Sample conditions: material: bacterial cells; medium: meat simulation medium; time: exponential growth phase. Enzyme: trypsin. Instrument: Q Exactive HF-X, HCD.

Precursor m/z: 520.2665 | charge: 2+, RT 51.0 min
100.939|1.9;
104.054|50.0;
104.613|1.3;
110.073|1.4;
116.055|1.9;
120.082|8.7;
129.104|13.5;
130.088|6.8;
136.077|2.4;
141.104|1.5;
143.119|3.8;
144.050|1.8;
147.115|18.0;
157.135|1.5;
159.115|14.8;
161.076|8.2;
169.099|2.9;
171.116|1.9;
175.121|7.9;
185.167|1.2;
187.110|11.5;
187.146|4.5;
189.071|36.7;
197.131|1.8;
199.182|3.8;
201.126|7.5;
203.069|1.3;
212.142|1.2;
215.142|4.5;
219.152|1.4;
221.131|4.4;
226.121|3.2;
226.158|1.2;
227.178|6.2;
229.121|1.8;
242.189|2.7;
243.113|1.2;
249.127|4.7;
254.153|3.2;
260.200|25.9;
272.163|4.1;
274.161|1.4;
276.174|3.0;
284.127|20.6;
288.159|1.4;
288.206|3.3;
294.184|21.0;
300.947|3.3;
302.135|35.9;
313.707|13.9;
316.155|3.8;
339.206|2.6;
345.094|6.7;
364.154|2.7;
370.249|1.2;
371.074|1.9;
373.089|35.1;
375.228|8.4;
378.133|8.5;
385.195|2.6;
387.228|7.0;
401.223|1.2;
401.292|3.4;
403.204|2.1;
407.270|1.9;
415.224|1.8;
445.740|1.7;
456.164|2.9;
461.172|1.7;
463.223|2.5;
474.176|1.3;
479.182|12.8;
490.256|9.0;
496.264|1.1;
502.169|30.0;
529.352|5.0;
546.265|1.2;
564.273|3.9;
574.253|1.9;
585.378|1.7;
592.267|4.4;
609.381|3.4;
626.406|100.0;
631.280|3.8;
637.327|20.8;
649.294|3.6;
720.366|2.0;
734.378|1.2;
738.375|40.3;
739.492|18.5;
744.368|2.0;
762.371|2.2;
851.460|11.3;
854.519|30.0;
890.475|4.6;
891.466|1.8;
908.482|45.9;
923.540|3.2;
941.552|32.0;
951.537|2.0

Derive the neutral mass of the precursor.
Evaluating 2 × (m/z − 1.00728) gives 1038.518 Da.

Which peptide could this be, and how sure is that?
MGLTFDDIK, probability 99%

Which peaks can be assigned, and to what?
104.054 is immonium M, 120.082 is immonium F, 129.104 is y1-H2O, 130.088 is y1-NH3, 147.115 is y1, 161.076 is a2, 189.071 is b2, 242.189 is y2-H2O, 254.153 is int GLT-H2O, 260.200 is y2, 272.163 is int GLT, 274.161 is a3, 364.154 is int TFD, 375.228 is y3, 378.133 is int FDD, 385.195 is b4-H2O, 403.204 is b4, 445.740 is y8-H2O++, 479.182 is int TFDD, 490.256 is y4, 637.327 is y5, 720.366 is y6-H2O, 738.375 is y6, 851.460 is y7, 890.475 is y8-H2O, 908.482 is y8
Probable co-eluting peptide: VSDLPQLLR (2+), giving 175.121 is y1, 187.110 is b2, 288.206 is y2, 302.135 is b3, 401.292 is y3, 415.224 is b4, 529.352 is y4, 626.406 is y5, 739.492 is y6, 854.519 is y7, 941.552 is y8